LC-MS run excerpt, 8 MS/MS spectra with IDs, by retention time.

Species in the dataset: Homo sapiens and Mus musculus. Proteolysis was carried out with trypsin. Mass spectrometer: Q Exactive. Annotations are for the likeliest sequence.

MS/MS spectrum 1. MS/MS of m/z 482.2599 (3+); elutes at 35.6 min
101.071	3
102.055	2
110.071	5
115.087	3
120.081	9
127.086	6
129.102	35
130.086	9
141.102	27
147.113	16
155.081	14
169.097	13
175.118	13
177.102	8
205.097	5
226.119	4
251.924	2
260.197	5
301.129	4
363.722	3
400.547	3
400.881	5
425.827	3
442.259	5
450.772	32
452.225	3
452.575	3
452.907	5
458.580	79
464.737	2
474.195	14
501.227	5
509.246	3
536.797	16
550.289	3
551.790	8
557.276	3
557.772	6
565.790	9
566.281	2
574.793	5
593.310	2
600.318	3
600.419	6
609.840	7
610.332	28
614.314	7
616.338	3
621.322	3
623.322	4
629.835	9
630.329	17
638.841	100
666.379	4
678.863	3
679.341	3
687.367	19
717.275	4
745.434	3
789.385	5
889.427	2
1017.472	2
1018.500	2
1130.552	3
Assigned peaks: 147.11 is y(1)+, 260.20 is y(2)+, 450.77 is y(7)++, 536.80 is y(9)++, 610.33 is y(10)++, 638.84 is y(11)++, 687.37 is y(12)++, 458.58 is y(12)+++, 169.10 is b(2)+, 226.12 is b(3)+, 129.10 is y(1)-H2O+, 130.09 is y(1)-NH3+, 442.26 is y(7)-NH3++, 629.84 is y(11)-H2O++, 630.33 is y(11)-NH3++, 141.10 is a(2)+, 127.09 is internal-PG-CO, 155.08 is internal-PG, 177.10 is internal-GF-CO, 205.10 is internal-GF, 474.20 is internal-PGFGD, 101.07 is Q immonium, 120.08 is F immonium
Candidate sequences:
* APGFGDNRKNQLK [confident, 99%]
Molecular formula: C62H101N21O19
Calculated monoisotopic mass: 1443.7583 Da
Explained intensity: 74%
Measured neutral mass: 1443.758 Da
Residues whose order the peaks leave open: G5-D6, N7-Q11

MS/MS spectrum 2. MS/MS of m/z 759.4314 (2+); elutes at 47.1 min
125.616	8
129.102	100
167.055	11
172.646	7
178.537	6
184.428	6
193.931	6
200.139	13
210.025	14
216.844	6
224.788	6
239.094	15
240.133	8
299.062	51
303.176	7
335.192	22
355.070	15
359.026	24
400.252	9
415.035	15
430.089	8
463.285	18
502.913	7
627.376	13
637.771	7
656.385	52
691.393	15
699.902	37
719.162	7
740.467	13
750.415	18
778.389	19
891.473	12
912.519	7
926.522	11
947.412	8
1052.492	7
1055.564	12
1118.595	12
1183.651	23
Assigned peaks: 335.19 is y(3)+, 463.29 is y(4)+, 778.39 is y(7)+, 891.47 is y(8)+, 1118.60 is y(10)+, 200.14 is b(2)+, 400.25 is b(4)+, 627.38 is b(6)+, 740.47 is b(7)+, 926.52 is b(9)+, 1055.56 is b(10)+, 1183.65 is b(11)+, 656.39 is b(12)++, 699.90 is b(13)++, 691.39 is b(13)-NH3++, 750.42 is precursor-H2O++
Candidate sequences:
* KATVNLLGEEKKST [confident, 99%]
Molecular formula: C65H116N18O23
Calculated monoisotopic mass: 1516.8461 Da
Explained intensity: 46%
Measured neutral mass: 1516.848 Da
Residues whose order the peaks leave open: K1-A2, T3-V4, N5-L6, G8-E9

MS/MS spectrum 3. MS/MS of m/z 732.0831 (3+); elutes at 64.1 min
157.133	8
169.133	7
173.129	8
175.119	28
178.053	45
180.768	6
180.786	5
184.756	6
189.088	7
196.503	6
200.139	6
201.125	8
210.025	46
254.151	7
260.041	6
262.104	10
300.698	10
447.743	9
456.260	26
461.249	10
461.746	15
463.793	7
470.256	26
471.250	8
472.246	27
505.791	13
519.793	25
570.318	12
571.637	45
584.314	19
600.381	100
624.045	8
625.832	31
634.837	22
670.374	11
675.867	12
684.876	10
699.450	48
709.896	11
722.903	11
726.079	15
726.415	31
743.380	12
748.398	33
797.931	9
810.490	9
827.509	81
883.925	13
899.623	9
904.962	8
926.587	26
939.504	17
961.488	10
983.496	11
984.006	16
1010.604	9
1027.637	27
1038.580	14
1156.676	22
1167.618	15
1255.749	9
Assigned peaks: 175.12 is y(1)+, 600.38 is y(5)+, 300.70 is y(5)++, 699.45 is y(6)+, 827.51 is y(7)+, 926.59 is y(8)+, 463.79 is y(8)++, 1027.64 is y(9)+, 1156.68 is y(10)+, 1255.75 is y(11)+, 743.38 is b(7)+, 939.50 is b(9)+, 470.26 is b(9)++, 1038.58 is b(10)+, 519.79 is b(10)++, 1167.62 is b(11)+, 584.31 is b(11)++, 634.84 is b(12)++, 748.40 is b(14)++, 797.93 is b(15)++, 810.49 is y(7)-NH3+, 1010.60 is y(9)-NH3+, 570.32 is y(10)-NH3++, 461.25 is b(9)-H2O++, 461.75 is b(9)-NH3++, 625.83 is b(12)-H2O++, 675.87 is b(13)-NH3++, 726.08 is precursor-H2O+++, 726.42 is precursor-NH3+++, 173.13 is internal-TV-CO, 201.13 is internal-TV, 254.15 is internal-GPV
Candidate sequences:
* ASRKENGPVVETVQVPLSKR [probable, 90%]
Molecular formula: C94H164N30O30
Calculated monoisotopic mass: 2193.2230 Da
Explained intensity: 64%
Measured neutral mass: 2193.227 Da
Residues whose order the peaks leave open: A1-G7, P8-V9, P16-K19

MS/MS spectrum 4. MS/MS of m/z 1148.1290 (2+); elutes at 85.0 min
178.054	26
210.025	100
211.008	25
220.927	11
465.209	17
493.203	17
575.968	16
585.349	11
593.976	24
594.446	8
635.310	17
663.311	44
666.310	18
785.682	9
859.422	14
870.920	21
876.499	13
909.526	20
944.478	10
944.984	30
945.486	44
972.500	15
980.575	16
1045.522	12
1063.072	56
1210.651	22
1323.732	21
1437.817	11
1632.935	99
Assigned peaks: 585.35 is y(5)+, 909.53 is y(8)+, 980.58 is y(9)+, 1210.65 is y(11)+, 1323.73 is y(12)+, 1632.94 is y(15)+, 1063.07 is y(19)++, 663.31 is b(6)+, 859.42 is b(8)+, 972.50 is b(9)+, 876.50 is y(16)-H2O++, 635.31 is a(6)+, 493.20 is internal-PEEH
Candidate sequences:
* VAPEEHPVLLTEAPLNPKANR [probable, 90%]
Molecular formula: C102H167N29O31
Calculated monoisotopic mass: 2294.2383 Da
Explained intensity: 49%
Measured neutral mass: 2294.243 Da
Residues whose order the peaks leave open: V1-A2, P3-H6, P7-V8, T11-E12, P14-N16, P17-R21

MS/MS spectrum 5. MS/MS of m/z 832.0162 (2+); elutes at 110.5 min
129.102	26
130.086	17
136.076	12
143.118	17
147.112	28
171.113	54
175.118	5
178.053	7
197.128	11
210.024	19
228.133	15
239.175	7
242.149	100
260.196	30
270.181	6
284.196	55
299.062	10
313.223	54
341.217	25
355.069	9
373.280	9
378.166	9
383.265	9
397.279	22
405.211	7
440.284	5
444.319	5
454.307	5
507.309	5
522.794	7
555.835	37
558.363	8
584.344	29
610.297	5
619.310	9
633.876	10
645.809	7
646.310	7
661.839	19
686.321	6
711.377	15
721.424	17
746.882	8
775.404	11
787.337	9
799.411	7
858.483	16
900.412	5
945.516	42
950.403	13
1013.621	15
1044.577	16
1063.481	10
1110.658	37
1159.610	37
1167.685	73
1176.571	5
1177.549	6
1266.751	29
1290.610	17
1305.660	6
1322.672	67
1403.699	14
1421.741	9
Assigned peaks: 175.12 is y(1)+, 1013.62 is y(10)+, 507.31 is y(10)++, 1110.66 is y(11)+, 555.84 is y(11)++, 1167.69 is y(12)+, 584.34 is y(12)++, 1266.75 is y(13)+, 633.88 is y(13)++, 171.11 is b(2)+, 284.20 is b(3)+, 397.28 is b(4)+, 143.12 is a(2)+, 270.18 is internal-LVG, 383.27 is internal-LLVG
Candidate sequences:
* GILLVGPPGTGKTLLAR [probable, 90%]
Molecular formula: C76H135N21O20
Calculated monoisotopic mass: 1662.0192 Da
Explained intensity: 33%
Measured neutral mass: 1662.018 Da
Residues whose order the peaks leave open: G1-I2, P8-A16

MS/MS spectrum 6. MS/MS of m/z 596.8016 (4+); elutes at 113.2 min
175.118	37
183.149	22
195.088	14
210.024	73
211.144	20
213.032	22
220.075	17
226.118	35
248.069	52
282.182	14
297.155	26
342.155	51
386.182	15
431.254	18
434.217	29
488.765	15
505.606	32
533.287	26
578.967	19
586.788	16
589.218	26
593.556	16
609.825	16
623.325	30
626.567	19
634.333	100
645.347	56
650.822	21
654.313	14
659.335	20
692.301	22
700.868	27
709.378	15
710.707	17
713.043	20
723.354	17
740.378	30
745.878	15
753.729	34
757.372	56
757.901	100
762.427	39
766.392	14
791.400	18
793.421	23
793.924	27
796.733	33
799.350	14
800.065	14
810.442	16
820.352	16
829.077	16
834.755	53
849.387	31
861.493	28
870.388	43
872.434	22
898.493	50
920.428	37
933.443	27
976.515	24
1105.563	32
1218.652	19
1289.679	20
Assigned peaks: 175.12 is y(1)+, 434.22 is y(3)+, 533.29 is y(4)+, 634.33 is y(5)+, 762.43 is y(6)+, 861.49 is y(7)+, 431.25 is y(7)++, 976.52 is y(8)+, 488.77 is y(8)++, 1105.56 is y(9)+, 1218.65 is y(10)+, 609.83 is y(10)++, 1289.68 is y(11)+, 645.35 is y(11)++, 709.38 is y(12)++, 757.90 is y(13)++, 505.61 is y(13)+++, 793.42 is y(14)++, 898.49 is y(16)++, 713.04 is y(19)+++, 766.39 is y(20)+++, 248.07 is b(2)+, 589.22 is b(5)+, 799.35 is b(7)+, 870.39 is b(8)+, 700.87 is y(12)-NH3++, 220.08 is a(2)+, 183.15 is internal-PL-CO, 195.09 is internal-GH, 211.14 is internal-PL, 226.12 is internal-PQ, 282.18 is internal-PLA, 297.16 is internal-APQ, 342.16 is internal-FGH, 654.31 is internal-PQALED, 793.92 is y(14)++ 13C
Candidate sequences:
* SC(cam)FGHPLAPQALEDVKTVVC(cam)R [confident, 99%]
Molecular formula: C103H166N30O31S2
Calculated monoisotopic mass: 2383.1777 Da
Explained intensity: 61%
Measured neutral mass: 2383.177 Da
Residues whose order the peaks leave open: F3-H5, P6-L7, V19-C20

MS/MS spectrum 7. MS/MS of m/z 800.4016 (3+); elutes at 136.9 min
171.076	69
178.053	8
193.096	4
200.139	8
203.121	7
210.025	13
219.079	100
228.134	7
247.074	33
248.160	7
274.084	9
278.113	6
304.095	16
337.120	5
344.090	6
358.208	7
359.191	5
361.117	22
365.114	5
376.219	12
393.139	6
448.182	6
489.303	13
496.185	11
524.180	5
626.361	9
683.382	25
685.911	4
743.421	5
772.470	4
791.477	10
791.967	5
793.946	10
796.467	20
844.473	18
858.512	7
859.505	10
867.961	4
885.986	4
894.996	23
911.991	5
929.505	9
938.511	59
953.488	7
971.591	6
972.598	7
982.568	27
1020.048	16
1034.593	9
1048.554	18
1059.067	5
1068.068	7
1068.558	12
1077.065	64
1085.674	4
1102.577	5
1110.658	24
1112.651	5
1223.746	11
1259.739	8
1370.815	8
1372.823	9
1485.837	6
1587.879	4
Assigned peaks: 248.16 is y(2)+, 376.22 is y(3)+, 489.30 is y(4)+, 626.36 is y(5)+, 683.38 is y(6)+, 796.47 is y(7)+, 982.57 is y(9)+, 1110.66 is y(10)+, 1223.75 is y(11)+, 1370.82 is y(12)+, 685.91 is y(12)++, 1485.84 is y(13)+, 743.42 is y(13)++, 793.95 is y(14)++, 844.47 is y(15)++, 895.00 is y(16)++, 938.51 is y(17)++, 1020.05 is y(18)++, 1048.55 is y(19)++, 1077.07 is y(20)++, 247.07 is b(2)+, 304.10 is b(3)+, 361.12 is b(4)+, 524.18 is b(5)+, 358.21 is y(3)-H2O+, 359.19 is y(3)-NH3+, 885.99 is y(16)-H2O++, 929.51 is y(17)-H2O++, 1068.07 is y(20)-H2O++, 1068.56 is y(20)-NH3++, 219.08 is a(2)+, 496.19 is a(5)+, 278.11 is internal-GGY
Candidate sequences:
* DMGGYSTTTDFIKSVIGHLQTK [confident, 99%]
Molecular formula: C105H167N27O35S
Calculated monoisotopic mass: 2398.1839 Da
Explained intensity: 70%
Measured neutral mass: 2398.183 Da
Residues whose order the peaks leave open: D1-M2, S14-V15, T21-K22

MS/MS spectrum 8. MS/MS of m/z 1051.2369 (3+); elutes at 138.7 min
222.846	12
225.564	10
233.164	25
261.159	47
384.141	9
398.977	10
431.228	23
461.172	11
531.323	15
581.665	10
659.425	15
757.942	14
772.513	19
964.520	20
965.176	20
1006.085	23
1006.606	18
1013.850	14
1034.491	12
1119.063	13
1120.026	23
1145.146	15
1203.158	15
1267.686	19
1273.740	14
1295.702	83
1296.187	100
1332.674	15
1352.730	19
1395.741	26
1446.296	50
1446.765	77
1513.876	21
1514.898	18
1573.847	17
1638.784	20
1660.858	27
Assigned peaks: 531.32 is y(5)+, 659.43 is y(6)+, 772.51 is y(7)+, 1513.88 is y(14)+, 1006.09 is y(18)++, 1145.15 is y(20)++, 1295.70 is y(23)++, 1395.74 is y(25)++, 1446.30 is y(26)++, 964.52 is y(26)+++, 261.16 is b(2)+, 1638.78 is b(14)+, 431.23 is b(4)-H2O+, 233.16 is a(2)+
Candidate sequences:
* IFTSIGEDYDERVLPSITTEILKSVVAR [probable, 90%]
Molecular formula: C141H231N35O46
Calculated monoisotopic mass: 3150.6812 Da
Explained intensity: 45%
Measured neutral mass: 3150.689 Da
Residues whose order the peaks leave open: I1-F2, S4-I5, G6-D8, Y9-D10, E11-L14, P15-I21, S24-R28